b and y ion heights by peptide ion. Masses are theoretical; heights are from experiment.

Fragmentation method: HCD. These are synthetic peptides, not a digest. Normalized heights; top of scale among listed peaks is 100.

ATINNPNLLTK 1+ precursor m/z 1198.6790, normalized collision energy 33
147.113, 2 <y1>
173.092, 2 <b2>
248.160, 5 <y2>
286.176, 2 <b3>
361.245, 8 <y3>
400.219, 7 <b4>
474.329, 14 <y4>
514.262, 23 <b5>
588.372, 2 <y5>
611.315, 6 <b6>
685.424, 100 <y6>
725.358, 9 <b7>
799.467, 21 <y7>
838.442, 22 <b8>
913.510, 12 <y8>
951.526, 8 <b9>
1026.594, 4 <y9>
1052.573, 3 <b10>
1127.642, 3 <y10>

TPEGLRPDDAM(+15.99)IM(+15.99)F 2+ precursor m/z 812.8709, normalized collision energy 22
313.122, 52 <y2>
328.150, 4 <b3>
426.206, 20 <y3>
498.256, 5 <b5>
573.241, 4 <y4>
600.272, 22 <b11++>
644.278, 2 <y5>
654.357, 15 <b6>
656.814, 35 <b12++>
713.821, 5 <y12++>
730.331, 100 <b13++>
762.347, 6 <y13++>
866.437, 3 <b8>
971.385, 14 <y8>
981.464, 7 <b9>
1052.501, 6 <b10>
1127.486, 4 <y9>
1199.536, 20 <b11>
1297.592, 3 <y11>
1312.620, 34 <b12>

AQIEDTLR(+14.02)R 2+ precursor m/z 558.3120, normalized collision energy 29
175.119, 49 <y1>
200.103, 100 <b2>
280.187, 94 <y4++>
313.187, 17 <b3>
337.701, 35 <y5++>
345.236, 3 <y2>
402.222, 8 <y6++>
442.230, 3 <b4>
458.764, 27 <y7++>
522.793, 12 <y8++>
557.257, 15 <b5>
559.367, 39 <y4>
674.394, 15 <y5>
803.437, 14 <y6>
916.521, 14 <y7>
941.505, 41 <b8>

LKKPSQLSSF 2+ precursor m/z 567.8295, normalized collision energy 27
166.086, 95 <y1>
242.186, 60 <b2>
253.118, 100 <y2>
340.150, 20 <y3>
370.281, 15 <b3>
398.258, 15 <b7++>
441.774, 25 <b8++>
453.234, 10 <y4>
485.290, 40 <b9++>
511.287, 15 <y9++>
682.425, 20 <b6>
765.378, 60 <y7>
795.509, 55 <b7>
882.541, 65 <b8>
893.473, 100 <y8>
969.573, 15 <b9>
1021.568, 5 <y9>

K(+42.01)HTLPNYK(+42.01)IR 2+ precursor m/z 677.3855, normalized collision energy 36
175.119, 11 <y1>
288.203, 2 <y2>
308.172, 100 <b2>
409.219, 20 <b3>
416.737, 2 <y6++>
458.309, 3 <y3>
522.303, 3 <b4>
592.333, 4 <y9++>
621.372, 3 <y4>
735.415, 4 <y5>
832.468, 91 <y6>
896.462, 1 <b7>
945.552, 36 <y7>
1046.599, 71 <y8>
1183.658, 4 <y9>

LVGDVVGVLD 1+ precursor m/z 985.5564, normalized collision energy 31
213.160, 43 <b2>
247.129, 26 <y2>
270.181, 37 <b3>
385.208, 100 <b4>
484.277, 94 <b5>
502.287, 18 <y5>
583.345, 24 <b6>
640.366, 92 <b7>
739.435, 26 <b8>
852.519, 6 <b9>

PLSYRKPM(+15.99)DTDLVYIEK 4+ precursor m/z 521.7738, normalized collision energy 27
147.113, 5 <y1>
211.144, 5 <b2>
276.155, 13 <y2>
276.655, 14 <y4++>
298.176, 2 <b3>
326.189, 6 <y5++>
382.731, 1 <y6++>
389.239, 19 <y3>
440.880, 13 <b11+++>
478.575, 4 <b12+++>
552.303, 91 <y4>
552.779, 2 <b9++>
603.303, 3 <b10++>
617.341, 1 <b5>
625.317, 2 <y15+++>
651.371, 17 <y5>
660.816, 52 <b11++>
663.012, 3 <y16+++>
717.358, 100 <b12++>
764.455, 3 <y6>
766.893, 24 <b13++>
848.424, 2 <b14++>
879.482, 2 <y7>

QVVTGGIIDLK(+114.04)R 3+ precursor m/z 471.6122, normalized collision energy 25
175.119, 6 <y1>
228.134, 8 <b2>
265.674, 4 <y3++>
323.188, 6 <y4++>
327.203, 3 <b3>
379.730, 30 <y5++>
417.257, 16 <y2>
428.250, 4 <b4>
436.272, 3 <y6++>
464.782, 4 <y7++>
493.293, 13 <y8++>
530.341, 24 <y3>
542.293, 18 <b6>
543.817, 26 <y9++>
593.351, 13 <y10++>
645.368, 100 <y4>
655.377, 25 <b7>
758.452, 42 <y5>
871.536, 1 <y6>
883.488, 2 <b9>
928.557, 2 <y7>
985.579, 4 <y8>

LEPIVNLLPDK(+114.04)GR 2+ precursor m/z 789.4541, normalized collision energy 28
232.140, 2 <y2>
243.134, 8 <b2>
340.187, 5 <b3>
453.271, 5 <b4>
474.278, 4 <y3>
552.339, 6 <b5>
563.322, 3 <y9++>
666.382, 3 <b6>
668.391, 100 <y11++>
686.358, 57 <y5>
732.912, 3 <y12++>
779.466, 8 <b7>
799.442, 29 <y6>
892.550, 6 <b8>
912.526, 11 <y7>
1026.569, 33 <y8>
1125.637, 22 <y9>
1238.722, 3 <y10>
1335.774, 9 <y11>

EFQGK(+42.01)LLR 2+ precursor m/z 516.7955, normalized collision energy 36
175.119, 32 <y1>
277.118, 2 <b2>
286.200, 2 <y4++>
288.203, 29 <y2>
401.287, 40 <y3>
571.393, 12 <y4>
628.414, 100 <y5>
756.473, 46 <y6>
903.541, 2 <y7>

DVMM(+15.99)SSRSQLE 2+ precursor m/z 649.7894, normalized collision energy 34
148.060, 75 <y1>
215.103, 86 <b2>
261.145, 50 <y2>
346.143, 32 <b3>
412.175, 2 <b7++>
477.221, 4 <y8++>
493.179, 9 <b4>
519.721, 2 <b9++>
542.742, 10 <y9++>
632.336, 15 <y5>
719.368, 26 <y6>
806.400, 100 <y7>
823.344, 9 <b7>
910.376, 6 <b8>
953.436, 39 <y8>
1038.434, 29 <b9>
1084.476, 18 <y9>

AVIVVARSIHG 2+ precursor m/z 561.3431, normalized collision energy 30
171.113, 51 <b2>
213.098, 56 <y2>
284.197, 66 <b3>
326.182, 3 <y3>
370.214, 7 <y7++>
383.265, 27 <b4>
398.756, 2 <b8++>
413.214, 4 <y4>
419.748, 25 <y8++>
476.290, 100 <y9++>
482.334, 4 <b5>
523.827, 24 <b10++>
525.825, 12 <y10++>
553.371, 2 <b6>
569.315, 11 <y5>
640.353, 44 <y6>
709.472, 4 <b7>
739.421, 83 <y7>
796.504, 7 <b8>
838.489, 87 <y8>
909.588, 54 <b9>
951.573, 41 <y9>

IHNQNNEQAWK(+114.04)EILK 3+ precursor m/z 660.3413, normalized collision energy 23
147.113, 42 <y1>
251.150, 51 <b2>
260.197, 21 <y2>
361.172, 9 <b6++>
365.193, 6 <b3>
372.734, 5 <y5++>
373.281, 11 <y3>
425.694, 50 <b7++>
465.774, 31 <y6++>
489.723, 42 <b8++>
493.252, 9 <b4>
501.293, 24 <y7++>
502.324, 25 <y4>
525.242, 29 <b9++>
565.322, 10 <y8++>
607.295, 14 <b5>
618.281, 8 <b10++>
629.843, 5 <y9++>
686.865, 6 <y10++>
721.338, 23 <b6>
739.350, 6 <b11++>
744.461, 65 <y5>
803.871, 18 <b12++>
807.915, 13 <y12++>
850.380, 39 <b7>
860.414, 25 <b13++>
864.937, 100 <y13++>
916.956, 34 <b14++>
930.541, 92 <y6>
933.466, 11 <y14++>
978.439, 22 <b8>
1001.578, 85 <y7>
1049.476, 35 <b9>
1129.636, 32 <y8>
1235.555, 9 <b10>

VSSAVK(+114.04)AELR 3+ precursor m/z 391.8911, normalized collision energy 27
175.119, 16 <y1>
187.108, 26 <b2>
288.203, 38 <y2>
345.177, 14 <b4>
365.714, 22 <y5++>
415.248, 34 <y6++>
417.246, 31 <y3>
444.245, 7 <b5>
450.767, 14 <y7++>
488.283, 100 <y4>
494.283, 13 <y8++>
500.277, 5 <b9++>
537.799, 10 <y9++>
730.421, 77 <y5>
829.489, 33 <y6>
900.526, 11 <y7>